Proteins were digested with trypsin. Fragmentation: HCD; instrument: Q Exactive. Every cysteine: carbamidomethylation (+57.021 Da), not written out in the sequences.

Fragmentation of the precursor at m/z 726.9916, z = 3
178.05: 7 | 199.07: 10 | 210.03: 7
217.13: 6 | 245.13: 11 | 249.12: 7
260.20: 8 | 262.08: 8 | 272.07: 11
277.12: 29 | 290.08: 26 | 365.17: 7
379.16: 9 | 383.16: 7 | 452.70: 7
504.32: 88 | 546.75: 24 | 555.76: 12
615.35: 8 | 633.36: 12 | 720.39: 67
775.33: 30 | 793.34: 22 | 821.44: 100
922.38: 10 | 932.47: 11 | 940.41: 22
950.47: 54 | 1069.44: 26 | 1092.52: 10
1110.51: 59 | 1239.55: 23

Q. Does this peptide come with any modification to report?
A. Yes, it has oxidation on M5.

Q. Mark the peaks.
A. {"PF-28 internal": 217.13, "PF internal": 245.13, "TF internal": 249.12, "y2": 260.20, "EC-28 internal": 262.08, "EC-18 internal": 272.07, "FE internal": 277.12, "EC internal": 290.08, "y4": 504.32, "y9-18(2+)": 546.75, "y9(2+)": 555.76, "y5-18": 615.35, "y5": 633.36, "y6": 720.39, "b7-18": 775.33, "b7": 793.34, "y7": 821.44, "b8-18": 922.38, "y8-18": 932.47, "b8": 940.41, "y8": 950.47, "b9": 1069.44, "y9-18": 1092.52, "y9": 1110.51, "y10": 1239.55}

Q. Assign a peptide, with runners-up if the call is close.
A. EKDTM[Oxidation]ATFECETSEPFIK
Confidence: confident, 99%

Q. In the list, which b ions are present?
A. b7, b8 and b9.

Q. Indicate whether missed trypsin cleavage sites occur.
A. Yes, 1; the enzyme did not cut after K2.